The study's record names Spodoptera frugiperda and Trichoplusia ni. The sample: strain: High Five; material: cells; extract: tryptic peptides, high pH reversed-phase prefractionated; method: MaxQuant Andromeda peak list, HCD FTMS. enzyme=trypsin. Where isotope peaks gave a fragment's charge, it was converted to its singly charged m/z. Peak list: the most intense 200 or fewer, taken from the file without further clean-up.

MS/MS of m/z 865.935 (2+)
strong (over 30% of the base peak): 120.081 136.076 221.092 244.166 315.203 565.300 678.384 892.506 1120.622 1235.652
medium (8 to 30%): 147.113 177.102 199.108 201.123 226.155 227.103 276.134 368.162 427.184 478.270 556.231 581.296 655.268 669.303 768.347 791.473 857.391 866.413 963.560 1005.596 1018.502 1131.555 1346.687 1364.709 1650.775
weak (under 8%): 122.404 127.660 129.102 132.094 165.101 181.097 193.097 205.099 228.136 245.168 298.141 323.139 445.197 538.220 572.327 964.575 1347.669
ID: YGFQDDLTLLSYAPK
Estimated probability: 99%
Close rivals: none in contention
Monoisotopic mass: 1729.8563 Da
Share of listed intensity explained: 75%
Bonds covered: 13 of 14
Organism: Trichoplusia ni
Peak assignments:
ion	m/z
y1	147.11
y2	244.17
y3	315.20
y4	478.27
y5	565.30
y6	678.38
y7	791.47
y8	892.51
y9	1005.60
y10	1120.62
y11	1235.65
b2	221.09
b3	368.16
y1-H2O	129.10
y2-H2O	226.16
y12-NH3	1346.69
a2	193.10
internal GF-CO	177.10
internal LS	201.12
internal GF	205.10
internal FQ	276.13
internal DDLT	445.20
F immonium	120.08
Y immonium	136.08
y2 iso1	245.17